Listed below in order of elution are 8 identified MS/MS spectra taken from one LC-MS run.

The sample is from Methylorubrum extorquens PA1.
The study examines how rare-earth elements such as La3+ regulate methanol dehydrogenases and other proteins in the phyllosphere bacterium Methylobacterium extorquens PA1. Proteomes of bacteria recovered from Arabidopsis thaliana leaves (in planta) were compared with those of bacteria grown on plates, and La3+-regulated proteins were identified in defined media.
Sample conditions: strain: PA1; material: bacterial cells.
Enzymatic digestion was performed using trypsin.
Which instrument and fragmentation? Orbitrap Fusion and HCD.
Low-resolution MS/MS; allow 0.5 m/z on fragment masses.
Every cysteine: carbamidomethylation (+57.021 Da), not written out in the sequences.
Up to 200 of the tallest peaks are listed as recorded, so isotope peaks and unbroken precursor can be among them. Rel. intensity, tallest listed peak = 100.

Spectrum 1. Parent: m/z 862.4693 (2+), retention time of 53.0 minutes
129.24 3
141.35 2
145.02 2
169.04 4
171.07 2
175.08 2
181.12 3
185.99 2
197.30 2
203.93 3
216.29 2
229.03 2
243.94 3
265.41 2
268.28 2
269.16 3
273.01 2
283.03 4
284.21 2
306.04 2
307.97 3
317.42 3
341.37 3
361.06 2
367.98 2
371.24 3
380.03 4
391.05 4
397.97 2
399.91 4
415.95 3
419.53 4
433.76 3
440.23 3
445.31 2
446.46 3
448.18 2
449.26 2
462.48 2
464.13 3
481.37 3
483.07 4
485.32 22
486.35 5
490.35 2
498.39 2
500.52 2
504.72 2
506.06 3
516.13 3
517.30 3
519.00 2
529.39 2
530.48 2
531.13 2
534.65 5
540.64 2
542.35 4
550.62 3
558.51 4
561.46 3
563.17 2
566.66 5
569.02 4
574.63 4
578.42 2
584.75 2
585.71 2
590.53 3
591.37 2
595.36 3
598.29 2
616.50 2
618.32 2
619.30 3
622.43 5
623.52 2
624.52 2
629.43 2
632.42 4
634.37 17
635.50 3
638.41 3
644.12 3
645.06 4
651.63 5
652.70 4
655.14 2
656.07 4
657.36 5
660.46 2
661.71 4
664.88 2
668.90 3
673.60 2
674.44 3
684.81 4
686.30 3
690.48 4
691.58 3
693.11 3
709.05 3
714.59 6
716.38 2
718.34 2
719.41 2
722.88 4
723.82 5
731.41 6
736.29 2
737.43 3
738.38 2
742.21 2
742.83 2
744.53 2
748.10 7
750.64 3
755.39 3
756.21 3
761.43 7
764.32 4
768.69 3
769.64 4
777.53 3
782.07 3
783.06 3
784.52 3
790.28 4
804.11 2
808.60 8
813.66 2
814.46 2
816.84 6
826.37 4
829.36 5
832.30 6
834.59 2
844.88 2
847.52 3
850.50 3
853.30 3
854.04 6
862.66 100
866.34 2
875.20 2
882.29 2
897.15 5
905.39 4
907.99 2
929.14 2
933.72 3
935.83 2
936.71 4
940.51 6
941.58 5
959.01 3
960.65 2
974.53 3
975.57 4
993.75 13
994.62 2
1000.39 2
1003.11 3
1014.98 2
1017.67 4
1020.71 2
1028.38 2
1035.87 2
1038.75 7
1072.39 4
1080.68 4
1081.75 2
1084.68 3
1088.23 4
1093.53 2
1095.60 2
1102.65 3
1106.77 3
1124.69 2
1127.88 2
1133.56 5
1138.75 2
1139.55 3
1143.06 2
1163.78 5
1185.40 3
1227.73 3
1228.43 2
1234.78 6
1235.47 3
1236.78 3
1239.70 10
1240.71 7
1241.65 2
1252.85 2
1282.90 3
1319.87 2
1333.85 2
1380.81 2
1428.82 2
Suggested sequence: VAGDFAGIGKWHPAIGK
Conf.: confident
Theoretical neutral mass: 1722.9206 Da
Precursor mass error: +2.0 ppm
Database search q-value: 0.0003
What each peak is: 485.32 [y5], 993.75 [y9], 1239.70 [b12], 808.60 [y7], 1240.71 [b12 13C], 731.41 [b8], 1234.78 [y12], 622.43 [y6], 486.35 [y5 13C], 1163.78 [y11], 936.71 [y8], 1102.65 [b11], 1106.77 [y10], 490.35 [b5], 994.62 [y9 13C], 623.52 [y6 13C], 618.32 [b7]

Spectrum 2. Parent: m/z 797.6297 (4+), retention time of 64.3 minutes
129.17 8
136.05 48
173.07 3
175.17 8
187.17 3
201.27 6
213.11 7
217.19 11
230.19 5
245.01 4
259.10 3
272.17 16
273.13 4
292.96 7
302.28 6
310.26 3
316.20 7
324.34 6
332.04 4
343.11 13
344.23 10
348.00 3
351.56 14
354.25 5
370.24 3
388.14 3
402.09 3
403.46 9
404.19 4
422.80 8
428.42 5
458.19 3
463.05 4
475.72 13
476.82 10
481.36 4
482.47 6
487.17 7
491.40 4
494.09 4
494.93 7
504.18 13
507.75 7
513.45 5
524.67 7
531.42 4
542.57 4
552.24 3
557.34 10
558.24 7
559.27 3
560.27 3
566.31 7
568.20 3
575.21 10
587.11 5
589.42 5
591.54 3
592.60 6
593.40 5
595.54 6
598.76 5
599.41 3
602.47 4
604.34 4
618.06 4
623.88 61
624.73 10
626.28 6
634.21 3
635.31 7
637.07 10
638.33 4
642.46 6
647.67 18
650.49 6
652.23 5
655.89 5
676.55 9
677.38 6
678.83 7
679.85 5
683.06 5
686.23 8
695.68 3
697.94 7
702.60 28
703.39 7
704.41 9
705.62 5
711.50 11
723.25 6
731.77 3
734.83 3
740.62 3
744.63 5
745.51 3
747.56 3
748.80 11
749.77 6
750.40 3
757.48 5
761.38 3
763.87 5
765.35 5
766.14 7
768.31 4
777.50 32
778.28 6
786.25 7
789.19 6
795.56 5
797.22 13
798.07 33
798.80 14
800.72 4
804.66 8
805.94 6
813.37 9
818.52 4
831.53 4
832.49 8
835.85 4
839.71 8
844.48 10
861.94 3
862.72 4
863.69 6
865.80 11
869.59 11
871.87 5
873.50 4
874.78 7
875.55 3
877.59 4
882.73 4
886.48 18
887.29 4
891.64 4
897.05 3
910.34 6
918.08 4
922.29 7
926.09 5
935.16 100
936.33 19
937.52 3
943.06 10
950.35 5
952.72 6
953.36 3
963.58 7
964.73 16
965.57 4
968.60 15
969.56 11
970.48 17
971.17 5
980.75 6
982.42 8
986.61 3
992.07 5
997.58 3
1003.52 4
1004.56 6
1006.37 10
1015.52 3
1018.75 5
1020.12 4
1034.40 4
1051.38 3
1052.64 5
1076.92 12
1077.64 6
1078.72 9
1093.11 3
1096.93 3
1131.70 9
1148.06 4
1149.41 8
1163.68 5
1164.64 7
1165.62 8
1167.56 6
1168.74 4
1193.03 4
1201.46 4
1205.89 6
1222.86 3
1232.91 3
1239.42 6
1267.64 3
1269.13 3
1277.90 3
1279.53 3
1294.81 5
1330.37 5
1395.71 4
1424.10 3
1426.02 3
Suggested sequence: APTAYMYSTYVAPFAGQTSDEAYPSDKKK
Conf.: confident
Theoretical neutral mass: 3186.4856 Da
Precursor mass error: +1.3 ppm
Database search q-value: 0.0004
What each peak is: 935.16 [y17^2], 623.88 [y17^3], 136.05 [immonium Y], 777.50 [y14^2], 702.60 [y6], 647.67 [y18^3], 886.48 [y16^2], 970.48 [y18^2], 968.60 [b9-H2O], 504.18 [b5], 969.56 [b9-H2O 13C], 813.37 [y15^2], 403.46 [y3], 635.31 [b6], 1267.64 [y11]

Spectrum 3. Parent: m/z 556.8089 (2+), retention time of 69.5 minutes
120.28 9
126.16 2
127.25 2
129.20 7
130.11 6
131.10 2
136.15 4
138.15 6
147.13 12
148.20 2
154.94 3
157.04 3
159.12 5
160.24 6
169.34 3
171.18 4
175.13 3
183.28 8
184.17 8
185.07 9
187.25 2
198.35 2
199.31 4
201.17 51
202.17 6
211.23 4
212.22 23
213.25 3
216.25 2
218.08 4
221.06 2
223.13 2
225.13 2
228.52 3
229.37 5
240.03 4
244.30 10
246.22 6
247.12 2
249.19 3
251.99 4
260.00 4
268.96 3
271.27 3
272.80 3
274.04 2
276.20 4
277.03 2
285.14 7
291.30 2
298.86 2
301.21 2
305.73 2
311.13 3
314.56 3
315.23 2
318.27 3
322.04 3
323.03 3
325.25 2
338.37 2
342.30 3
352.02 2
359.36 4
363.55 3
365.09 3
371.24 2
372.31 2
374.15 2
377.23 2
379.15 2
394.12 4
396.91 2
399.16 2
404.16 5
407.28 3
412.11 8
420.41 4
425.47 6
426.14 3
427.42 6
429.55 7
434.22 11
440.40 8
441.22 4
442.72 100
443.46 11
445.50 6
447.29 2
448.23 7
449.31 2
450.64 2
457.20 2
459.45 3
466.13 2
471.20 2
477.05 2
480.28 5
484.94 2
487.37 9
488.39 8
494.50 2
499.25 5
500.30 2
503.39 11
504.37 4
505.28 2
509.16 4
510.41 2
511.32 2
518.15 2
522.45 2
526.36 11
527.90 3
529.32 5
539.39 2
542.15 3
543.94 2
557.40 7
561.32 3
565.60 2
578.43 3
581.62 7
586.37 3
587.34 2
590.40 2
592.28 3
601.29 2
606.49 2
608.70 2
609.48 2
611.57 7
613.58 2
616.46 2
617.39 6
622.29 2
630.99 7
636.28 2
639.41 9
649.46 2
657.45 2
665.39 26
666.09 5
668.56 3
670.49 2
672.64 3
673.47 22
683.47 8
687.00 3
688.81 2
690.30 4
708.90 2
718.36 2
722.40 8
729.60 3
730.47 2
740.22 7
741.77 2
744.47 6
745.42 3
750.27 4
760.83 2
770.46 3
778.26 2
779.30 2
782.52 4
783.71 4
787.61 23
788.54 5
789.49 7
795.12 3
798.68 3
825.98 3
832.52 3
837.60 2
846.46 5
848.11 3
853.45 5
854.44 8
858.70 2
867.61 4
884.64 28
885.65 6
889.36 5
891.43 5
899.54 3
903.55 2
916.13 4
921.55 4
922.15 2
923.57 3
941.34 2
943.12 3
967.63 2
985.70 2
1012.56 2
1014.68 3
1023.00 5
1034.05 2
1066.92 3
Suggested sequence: DLPNWQIVK
Conf.: confident
Theoretical neutral mass: 1111.6026 Da
Precursor mass error: +0.6 ppm
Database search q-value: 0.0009
What each peak is: 442.72 [y7^2], 201.17 [a2], 884.64 [y7], 787.61 [y6], 673.47 [y5], 147.13 [y1], 244.30 [y4^2], 487.37 [y4], 440.40 [b4], 246.22 [y2], 885.65 [y7 13C], 788.54 [y6 13C], 211.23 [b2-H2O], 359.36 [y3]

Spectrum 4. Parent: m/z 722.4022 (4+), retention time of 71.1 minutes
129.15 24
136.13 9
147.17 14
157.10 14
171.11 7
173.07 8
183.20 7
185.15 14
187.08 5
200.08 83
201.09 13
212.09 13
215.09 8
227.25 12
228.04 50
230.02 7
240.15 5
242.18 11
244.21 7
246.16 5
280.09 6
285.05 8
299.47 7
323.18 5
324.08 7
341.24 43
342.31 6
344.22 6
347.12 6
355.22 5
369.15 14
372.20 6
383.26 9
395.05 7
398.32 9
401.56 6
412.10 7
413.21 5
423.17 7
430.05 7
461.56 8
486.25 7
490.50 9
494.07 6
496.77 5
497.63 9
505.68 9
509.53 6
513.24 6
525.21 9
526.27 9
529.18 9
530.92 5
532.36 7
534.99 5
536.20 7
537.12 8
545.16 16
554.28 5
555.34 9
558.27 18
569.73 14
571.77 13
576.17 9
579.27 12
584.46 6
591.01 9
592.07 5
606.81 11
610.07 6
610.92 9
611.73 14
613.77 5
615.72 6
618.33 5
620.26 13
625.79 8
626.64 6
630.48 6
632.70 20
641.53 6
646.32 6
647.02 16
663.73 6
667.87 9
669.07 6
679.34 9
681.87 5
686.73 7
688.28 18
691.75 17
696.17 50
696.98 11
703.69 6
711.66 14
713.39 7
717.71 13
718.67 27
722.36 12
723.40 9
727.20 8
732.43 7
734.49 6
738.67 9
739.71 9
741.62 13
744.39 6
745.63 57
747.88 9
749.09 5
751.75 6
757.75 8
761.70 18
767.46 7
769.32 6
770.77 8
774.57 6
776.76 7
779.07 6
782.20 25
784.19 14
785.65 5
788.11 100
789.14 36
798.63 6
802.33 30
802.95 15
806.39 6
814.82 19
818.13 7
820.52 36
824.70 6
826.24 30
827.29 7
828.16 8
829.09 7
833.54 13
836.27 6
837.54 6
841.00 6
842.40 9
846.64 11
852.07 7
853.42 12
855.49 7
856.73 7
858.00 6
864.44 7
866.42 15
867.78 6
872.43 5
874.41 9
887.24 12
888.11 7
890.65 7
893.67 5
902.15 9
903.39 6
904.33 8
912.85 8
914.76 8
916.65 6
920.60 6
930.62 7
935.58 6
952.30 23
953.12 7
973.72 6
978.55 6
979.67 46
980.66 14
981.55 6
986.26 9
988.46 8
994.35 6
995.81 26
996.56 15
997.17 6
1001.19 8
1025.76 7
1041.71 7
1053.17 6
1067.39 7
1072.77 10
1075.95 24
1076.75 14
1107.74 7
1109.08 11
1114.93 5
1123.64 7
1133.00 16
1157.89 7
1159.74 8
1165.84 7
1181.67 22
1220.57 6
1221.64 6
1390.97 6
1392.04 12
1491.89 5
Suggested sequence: NIIANPNCSTAQLVVALKPLHEAATIK
Conf.: confident
Theoretical neutral mass: 2885.5797 Da
Precursor mass error: -0.0 ppm
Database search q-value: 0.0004
What each peak is: 788.11 [y22^3], 200.08 [a2], 745.63 [y14^2], 228.04 [b2], 696.17 [y13^2], 979.67 [y9], 341.24 [b3], 802.33 [y15^2], 995.81 [y19^2], 1075.95 [y20^2], 129.15 [y1-H2O], 952.30 [y18^2], 1133.00 [y21^2], 866.42 [y16^2], 147.17 [y1], 980.66 [y9 13C], 242.18 [y2-H2O], 497.63 [y14^3], 526.27 [b5], 490.50 [y9^2], 1107.74 [y10], 1390.97 [y13]

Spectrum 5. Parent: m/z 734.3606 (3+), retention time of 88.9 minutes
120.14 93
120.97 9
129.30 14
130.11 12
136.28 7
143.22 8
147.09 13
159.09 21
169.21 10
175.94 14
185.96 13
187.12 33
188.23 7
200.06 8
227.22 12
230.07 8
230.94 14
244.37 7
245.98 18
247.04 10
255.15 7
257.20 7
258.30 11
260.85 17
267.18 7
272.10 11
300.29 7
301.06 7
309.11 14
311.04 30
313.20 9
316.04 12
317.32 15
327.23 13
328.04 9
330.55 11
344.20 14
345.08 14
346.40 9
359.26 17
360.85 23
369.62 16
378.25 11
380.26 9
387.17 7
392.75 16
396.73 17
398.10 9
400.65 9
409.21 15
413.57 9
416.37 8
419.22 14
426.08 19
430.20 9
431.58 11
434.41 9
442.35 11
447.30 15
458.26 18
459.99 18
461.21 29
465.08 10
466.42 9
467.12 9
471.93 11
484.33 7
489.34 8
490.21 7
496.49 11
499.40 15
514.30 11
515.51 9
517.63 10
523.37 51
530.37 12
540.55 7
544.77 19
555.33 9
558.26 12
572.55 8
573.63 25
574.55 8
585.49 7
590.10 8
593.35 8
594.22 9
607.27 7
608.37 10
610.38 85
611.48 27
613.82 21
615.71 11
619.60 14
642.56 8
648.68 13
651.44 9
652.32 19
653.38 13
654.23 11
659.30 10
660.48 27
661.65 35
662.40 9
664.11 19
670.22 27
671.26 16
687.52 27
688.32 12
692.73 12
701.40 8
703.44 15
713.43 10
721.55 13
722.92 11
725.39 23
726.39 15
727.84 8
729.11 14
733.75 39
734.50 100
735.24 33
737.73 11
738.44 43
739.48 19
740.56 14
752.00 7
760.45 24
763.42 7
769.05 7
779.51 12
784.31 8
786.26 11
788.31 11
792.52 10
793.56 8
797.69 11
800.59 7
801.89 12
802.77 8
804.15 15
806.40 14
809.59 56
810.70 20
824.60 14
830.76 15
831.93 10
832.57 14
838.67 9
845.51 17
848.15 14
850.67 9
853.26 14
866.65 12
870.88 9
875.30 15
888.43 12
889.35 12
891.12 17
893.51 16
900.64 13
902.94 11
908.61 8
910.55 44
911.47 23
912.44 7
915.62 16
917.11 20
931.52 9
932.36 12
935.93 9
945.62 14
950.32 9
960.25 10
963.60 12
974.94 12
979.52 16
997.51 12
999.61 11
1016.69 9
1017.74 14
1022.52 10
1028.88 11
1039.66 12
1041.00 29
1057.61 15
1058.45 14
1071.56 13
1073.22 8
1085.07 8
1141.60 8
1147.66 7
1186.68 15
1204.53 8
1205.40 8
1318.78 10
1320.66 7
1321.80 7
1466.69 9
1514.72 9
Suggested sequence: VSSALDNPVNFFTAQSFNSR
Conf.: confident
Theoretical neutral mass: 2200.0549 Da
Precursor mass error: +2.3 ppm
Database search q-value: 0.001
What each peak is: 120.14 [immonium F], 610.38 [y5], 809.59 [y7], 523.37 [y4], 910.55 [y8], 738.44 [y6], 187.12 [b2], 611.48 [y5 13C], 687.52 [b7], 911.47 [y8 13C], 810.70 [y7 13C], 739.48 [y6 13C], 458.26 [b5], 359.26 [y3-NH3], 893.51 [y8-NH3], 1057.61 [y9], 499.40 [b10^2], 327.23 [b4-H2O], 997.51 [b10], 688.32 [b7 13C], 169.21 [b2-H2O], 1318.78 [y11], 555.33 [b6-H2O], 593.35 [y5-NH3], 257.20 [b3-NH3], 244.37 [y2-H2O]

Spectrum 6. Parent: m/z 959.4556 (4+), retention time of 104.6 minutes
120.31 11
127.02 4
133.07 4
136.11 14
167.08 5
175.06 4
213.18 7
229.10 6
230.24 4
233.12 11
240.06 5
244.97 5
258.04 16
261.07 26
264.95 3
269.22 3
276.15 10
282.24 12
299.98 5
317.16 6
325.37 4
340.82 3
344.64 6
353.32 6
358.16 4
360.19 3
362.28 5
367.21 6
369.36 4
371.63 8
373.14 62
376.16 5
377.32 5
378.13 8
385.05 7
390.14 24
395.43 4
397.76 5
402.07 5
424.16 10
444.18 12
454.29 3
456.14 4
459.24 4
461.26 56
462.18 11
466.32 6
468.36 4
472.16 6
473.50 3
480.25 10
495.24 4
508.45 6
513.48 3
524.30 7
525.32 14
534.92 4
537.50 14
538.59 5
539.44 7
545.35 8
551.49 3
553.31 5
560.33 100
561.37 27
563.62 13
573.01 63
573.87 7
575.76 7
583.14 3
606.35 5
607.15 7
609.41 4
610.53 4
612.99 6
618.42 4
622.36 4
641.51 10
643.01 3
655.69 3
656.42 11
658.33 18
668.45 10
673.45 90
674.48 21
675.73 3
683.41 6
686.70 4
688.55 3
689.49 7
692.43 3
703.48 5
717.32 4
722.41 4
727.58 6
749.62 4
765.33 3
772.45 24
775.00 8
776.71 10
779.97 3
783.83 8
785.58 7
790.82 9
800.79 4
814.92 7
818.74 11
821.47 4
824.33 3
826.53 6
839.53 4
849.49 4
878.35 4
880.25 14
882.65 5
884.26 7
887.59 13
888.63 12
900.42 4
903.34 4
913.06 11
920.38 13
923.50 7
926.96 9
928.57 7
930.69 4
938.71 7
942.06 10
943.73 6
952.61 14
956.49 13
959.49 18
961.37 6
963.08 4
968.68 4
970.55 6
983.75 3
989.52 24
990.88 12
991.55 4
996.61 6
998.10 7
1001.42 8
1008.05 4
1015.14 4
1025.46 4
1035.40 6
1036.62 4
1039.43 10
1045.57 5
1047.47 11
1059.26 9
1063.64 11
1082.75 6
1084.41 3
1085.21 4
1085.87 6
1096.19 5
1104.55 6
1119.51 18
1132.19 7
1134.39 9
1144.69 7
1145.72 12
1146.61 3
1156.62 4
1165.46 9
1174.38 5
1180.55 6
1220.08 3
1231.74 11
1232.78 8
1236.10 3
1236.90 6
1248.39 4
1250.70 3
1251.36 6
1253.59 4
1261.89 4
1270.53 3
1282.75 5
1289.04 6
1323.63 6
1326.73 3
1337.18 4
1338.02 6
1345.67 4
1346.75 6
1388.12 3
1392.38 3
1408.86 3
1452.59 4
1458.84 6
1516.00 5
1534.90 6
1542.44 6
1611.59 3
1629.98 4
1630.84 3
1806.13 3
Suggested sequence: FLYTPMFYPGNYGFIPHTLSGDGDPCDVLVANTR
Conf.: probable
Theoretical neutral mass: 3833.7858 Da
Precursor mass error: +2.0 ppm
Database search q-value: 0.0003
Protein match: Inorganic pyrophosphatase (ppa, A0A1S1P3D7)
Location: 45-78
What each peak is: 560.33 [y5], 673.45 [y6], 573.01 [y10^2], 373.14 [y3-NH3], 461.26 [y4], 561.37 [y5 13C], 261.07 [b2], 390.14 [y3], 772.45 [y7], 674.48 [y6 13C], 525.32 [b4], 136.11 [immonium Y], 887.59 [y8], 444.18 [y4-NH3 or y8^2], 1047.47 [y9], 233.12 [a2], 462.18 [y4 13C], 1063.64 [b8], 656.42 [y6-NH3], 276.15 [y2], 424.16 [b3], 1144.69 [y10], 622.36 [b5], 900.42 [b7], 175.06 [y1]

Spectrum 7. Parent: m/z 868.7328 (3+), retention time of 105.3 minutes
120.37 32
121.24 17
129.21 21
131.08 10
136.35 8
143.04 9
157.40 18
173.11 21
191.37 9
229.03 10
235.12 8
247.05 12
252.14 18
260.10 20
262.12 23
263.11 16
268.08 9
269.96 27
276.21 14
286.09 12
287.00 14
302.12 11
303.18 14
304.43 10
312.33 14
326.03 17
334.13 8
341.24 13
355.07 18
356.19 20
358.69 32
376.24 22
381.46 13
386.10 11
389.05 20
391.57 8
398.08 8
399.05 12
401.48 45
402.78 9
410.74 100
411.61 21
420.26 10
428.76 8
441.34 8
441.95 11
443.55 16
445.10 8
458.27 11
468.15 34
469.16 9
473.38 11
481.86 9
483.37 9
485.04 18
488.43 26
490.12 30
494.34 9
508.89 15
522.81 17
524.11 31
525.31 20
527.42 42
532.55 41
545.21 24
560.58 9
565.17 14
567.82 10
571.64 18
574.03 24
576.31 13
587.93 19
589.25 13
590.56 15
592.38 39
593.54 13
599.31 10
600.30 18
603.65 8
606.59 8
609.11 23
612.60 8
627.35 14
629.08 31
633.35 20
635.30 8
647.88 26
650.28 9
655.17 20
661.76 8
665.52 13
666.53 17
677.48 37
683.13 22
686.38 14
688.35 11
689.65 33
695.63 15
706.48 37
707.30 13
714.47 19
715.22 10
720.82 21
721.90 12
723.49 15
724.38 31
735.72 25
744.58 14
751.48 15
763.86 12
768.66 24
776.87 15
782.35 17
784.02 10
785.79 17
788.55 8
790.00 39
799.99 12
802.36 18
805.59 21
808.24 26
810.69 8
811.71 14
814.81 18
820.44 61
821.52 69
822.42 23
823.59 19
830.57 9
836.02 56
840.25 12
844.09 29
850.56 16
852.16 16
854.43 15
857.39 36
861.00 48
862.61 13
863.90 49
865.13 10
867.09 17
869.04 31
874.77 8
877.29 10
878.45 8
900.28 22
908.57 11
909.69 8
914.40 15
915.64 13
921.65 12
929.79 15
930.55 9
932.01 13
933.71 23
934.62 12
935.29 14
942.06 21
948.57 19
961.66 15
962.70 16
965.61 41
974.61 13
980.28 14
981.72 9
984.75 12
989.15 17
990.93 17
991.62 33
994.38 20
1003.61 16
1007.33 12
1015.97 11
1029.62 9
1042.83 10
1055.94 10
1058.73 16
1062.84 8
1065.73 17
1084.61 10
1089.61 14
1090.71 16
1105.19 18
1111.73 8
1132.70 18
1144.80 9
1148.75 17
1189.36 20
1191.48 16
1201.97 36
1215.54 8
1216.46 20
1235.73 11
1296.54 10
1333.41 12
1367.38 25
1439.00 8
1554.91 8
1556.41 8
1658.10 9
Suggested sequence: NFDFLSPWEGTDYVLPGDEKTSS
Conf.: probable
Theoretical neutral mass: 2603.1704 Da
Precursor mass error: +2.4 ppm
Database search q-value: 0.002
Protein match: NADH-quinone oxidoreductase subunit C (nuoC, A9W1N1)
Location: 197-219
What each peak is: 410.74 [y8^2], 821.52 [b7], 820.44 [y8], 706.48 [y13^2], 120.37 [immonium F], 724.38 [b6], 524.11 [b4], 647.88 [b11^2], 822.42 [b7 13C], 262.12 [b2], 666.53 [y6], 723.49 [y7], 984.75 [y18^2]

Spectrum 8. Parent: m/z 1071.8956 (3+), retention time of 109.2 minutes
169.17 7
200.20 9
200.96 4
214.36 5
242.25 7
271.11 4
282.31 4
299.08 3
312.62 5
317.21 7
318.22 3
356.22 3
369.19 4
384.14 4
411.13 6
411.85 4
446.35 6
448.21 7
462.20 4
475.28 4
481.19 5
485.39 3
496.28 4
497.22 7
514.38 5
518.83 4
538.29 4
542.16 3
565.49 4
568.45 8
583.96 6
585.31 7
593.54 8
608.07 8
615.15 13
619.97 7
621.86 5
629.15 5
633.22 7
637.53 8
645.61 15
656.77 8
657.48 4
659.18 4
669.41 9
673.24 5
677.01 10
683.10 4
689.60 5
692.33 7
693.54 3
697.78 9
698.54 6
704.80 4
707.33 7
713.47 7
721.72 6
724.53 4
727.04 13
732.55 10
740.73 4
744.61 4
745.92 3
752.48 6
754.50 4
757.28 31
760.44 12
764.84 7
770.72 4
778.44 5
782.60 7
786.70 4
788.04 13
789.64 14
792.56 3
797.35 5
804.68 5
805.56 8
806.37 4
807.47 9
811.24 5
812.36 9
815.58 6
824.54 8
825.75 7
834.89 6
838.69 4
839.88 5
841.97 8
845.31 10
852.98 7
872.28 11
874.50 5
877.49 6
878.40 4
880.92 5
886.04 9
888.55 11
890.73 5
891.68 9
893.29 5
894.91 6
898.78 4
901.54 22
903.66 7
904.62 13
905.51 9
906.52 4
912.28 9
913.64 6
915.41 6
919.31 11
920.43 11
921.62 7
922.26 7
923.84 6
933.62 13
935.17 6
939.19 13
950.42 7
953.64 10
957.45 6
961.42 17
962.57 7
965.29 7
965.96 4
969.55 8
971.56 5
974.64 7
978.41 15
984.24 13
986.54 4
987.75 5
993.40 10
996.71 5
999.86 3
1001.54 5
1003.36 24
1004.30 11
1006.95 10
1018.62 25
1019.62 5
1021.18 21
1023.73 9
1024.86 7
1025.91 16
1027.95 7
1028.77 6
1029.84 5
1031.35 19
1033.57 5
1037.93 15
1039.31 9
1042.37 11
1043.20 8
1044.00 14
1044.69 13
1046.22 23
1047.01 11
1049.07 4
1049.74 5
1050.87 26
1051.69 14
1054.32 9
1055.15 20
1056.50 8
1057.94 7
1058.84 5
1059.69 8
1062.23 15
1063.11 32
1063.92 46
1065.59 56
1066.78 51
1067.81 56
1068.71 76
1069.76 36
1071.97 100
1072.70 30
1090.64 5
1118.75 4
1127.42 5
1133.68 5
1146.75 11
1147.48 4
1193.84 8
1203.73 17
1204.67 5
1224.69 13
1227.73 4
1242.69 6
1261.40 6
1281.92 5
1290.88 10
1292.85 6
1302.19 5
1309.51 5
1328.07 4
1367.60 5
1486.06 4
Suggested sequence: AAAGLSAFQALQLAQAVAQLSGGAGGPDVFEAAR
Conf.: probable
Theoretical neutral mass: 3212.6578 Da
Precursor mass error: +2.2 ppm
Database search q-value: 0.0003
What each peak is: 1063.11 [b23^2], 757.28 [b16^2], 1018.62 [y10], 1203.73 [y13], 961.42 [y9], 904.62 [y8], 1146.75 [y12 or b26-H2O^2], 888.55 [b10], 1290.88 [y14], 807.47 [y7], 905.51 [y8 13C], 841.97 [b18^2], 593.54 [y5], 962.57 [y9 13C], 692.33 [y6], 317.21 [y3], 446.35 [y4], 1242.69 [b13], 1019.62 [y10 13C], 1204.67 [y13 13C], 689.60 [b8], 214.36 [b3], 271.11 [b4]